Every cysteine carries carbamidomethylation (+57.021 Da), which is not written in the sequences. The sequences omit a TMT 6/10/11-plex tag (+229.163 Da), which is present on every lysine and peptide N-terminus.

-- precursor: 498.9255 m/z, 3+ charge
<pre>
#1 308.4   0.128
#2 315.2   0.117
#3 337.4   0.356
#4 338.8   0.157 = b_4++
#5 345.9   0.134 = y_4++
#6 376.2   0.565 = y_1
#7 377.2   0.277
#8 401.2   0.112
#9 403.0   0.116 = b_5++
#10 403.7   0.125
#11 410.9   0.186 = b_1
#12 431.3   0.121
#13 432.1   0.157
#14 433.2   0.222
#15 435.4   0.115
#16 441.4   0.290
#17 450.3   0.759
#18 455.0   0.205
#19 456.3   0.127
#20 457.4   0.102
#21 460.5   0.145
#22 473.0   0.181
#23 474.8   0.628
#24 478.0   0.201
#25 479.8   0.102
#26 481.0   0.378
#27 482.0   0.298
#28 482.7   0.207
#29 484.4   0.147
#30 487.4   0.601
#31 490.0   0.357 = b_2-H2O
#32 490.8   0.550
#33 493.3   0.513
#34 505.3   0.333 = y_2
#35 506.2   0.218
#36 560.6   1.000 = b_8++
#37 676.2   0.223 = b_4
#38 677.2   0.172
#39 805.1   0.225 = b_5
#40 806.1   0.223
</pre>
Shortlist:
1. T(ph)PPAEGQEK - 95%
Molecular formula: C56[13C]8H106N13[15N]2O23P
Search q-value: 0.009
From protein: Translin-associated protein X (Tsnax, Q9QZE7)

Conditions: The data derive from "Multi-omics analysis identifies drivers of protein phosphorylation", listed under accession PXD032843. The sample was sourced from Mus musculus. Sample details: strain: Collaborative Cross strains (mixed in multiplex); material: liver; treatment: fasted 6 hours; extract: Fe-NTA phosphopeptide enrichment; multiplexed samples: male and female mice of 58 Collaborative Cross strains plus pooled reference. Proteins were subjected to digestion with trypsin. For these spectra the fragmentation method was CID. Fragment m/z values are accurate only to about 0.5.